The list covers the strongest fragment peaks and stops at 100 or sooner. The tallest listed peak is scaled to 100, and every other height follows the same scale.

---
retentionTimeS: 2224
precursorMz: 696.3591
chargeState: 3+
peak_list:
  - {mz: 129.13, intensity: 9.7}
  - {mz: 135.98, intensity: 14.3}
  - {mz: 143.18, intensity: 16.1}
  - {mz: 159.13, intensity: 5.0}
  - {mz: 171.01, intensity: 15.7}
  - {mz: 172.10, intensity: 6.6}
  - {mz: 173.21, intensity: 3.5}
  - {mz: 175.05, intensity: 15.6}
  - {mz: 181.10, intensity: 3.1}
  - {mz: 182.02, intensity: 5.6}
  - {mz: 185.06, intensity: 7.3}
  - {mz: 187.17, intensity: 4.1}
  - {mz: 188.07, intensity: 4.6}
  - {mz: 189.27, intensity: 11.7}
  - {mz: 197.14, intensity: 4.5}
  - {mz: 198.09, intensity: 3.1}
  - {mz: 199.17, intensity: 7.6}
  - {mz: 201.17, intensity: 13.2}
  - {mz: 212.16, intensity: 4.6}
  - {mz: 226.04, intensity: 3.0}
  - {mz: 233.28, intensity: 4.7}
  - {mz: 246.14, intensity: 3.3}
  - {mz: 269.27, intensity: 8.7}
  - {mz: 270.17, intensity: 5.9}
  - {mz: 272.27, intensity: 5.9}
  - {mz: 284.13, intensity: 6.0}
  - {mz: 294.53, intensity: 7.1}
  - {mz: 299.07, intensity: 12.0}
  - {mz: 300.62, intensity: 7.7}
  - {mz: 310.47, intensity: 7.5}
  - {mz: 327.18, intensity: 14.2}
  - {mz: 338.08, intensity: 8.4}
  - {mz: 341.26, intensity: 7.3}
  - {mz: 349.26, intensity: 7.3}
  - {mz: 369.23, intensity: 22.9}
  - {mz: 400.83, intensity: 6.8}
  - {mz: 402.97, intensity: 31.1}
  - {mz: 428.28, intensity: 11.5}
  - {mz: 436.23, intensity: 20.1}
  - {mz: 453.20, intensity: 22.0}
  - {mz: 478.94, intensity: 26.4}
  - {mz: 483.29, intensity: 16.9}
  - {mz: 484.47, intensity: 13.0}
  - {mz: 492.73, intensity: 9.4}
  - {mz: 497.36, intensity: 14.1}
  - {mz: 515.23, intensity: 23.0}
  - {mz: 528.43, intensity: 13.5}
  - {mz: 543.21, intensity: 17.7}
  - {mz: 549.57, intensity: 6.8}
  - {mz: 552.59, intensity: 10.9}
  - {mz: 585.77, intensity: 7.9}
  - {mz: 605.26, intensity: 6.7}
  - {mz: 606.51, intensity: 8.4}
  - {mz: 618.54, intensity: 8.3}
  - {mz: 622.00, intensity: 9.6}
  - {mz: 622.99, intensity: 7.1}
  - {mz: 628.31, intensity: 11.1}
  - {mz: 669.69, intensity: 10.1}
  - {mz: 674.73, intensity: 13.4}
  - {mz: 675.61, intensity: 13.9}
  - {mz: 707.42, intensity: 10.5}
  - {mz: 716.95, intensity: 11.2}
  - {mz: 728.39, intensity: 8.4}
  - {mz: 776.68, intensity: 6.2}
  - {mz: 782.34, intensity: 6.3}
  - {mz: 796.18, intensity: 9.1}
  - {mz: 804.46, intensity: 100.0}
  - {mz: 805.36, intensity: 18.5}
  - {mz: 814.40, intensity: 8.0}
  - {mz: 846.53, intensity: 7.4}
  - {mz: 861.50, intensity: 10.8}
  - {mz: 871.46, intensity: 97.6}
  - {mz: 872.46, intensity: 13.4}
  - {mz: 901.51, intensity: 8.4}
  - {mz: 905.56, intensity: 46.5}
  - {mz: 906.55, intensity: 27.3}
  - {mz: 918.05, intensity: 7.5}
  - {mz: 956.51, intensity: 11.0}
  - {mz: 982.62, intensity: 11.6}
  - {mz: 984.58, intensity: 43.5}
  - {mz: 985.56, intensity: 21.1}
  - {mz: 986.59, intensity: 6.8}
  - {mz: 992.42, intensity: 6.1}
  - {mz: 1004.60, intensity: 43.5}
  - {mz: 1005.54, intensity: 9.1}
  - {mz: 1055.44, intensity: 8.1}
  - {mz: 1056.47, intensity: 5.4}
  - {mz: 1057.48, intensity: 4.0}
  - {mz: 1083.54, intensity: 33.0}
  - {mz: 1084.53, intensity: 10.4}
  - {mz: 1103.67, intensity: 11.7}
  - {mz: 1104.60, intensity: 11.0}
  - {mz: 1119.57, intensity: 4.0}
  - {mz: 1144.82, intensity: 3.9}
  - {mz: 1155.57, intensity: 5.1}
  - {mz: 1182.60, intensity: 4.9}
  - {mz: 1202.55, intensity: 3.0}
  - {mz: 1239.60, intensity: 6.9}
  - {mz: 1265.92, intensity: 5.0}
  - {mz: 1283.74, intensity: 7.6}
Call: GREGDLADGIVVTPSHNPPR - firm, 99%
Formula: C88H143N29O30
Calculated monoisotopic mass: 2086.0556 Da
Matched intensity: 52%
Cleavages seen: 13 of 19
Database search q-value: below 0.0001
Organism: Mycolicibacterium smegmatis
Residues the ladder does not order: G1-D5, A7-D8, S15-H16
Interpreted peaks: 175.05: y1 | 197.14: b2-17 | 272.27: y2 | 369.23: y3 | 402.97: y7^2+ | 436.23: b9^2+ | 483.29: y4 | 492.73: b10^2+ | 515.23: b5 | 552.59: y10^2+ | 628.31: b6 | 707.42: y6 | 804.46: y7 | 805.36: y7 iso1 | 814.40: b8 | 871.46: b9 | 872.46: b9 iso1 | 905.56: y8 | 906.55: y8 iso1 | 984.58: b10 | 985.56: b10 iso1 | 1004.60: y9 | 1005.54: y9 iso1 | 1083.54: b11 | 1084.53: b11 iso1 | 1103.67: y10 | 1182.60: b12 | 1283.74: b13

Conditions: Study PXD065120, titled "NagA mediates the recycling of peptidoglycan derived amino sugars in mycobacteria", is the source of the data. Origin (species): Mycolicibacterium smegmatis. Sample details: material: whole cells; medium: Middlebrook 7H9; time: mid-exponential phase (OD600 0.8); genotype: wild type. The proteins had been digested by trypsin. Run on Orbitrap Fusion. MS2 resolution: low (0.5 m/z tolerance).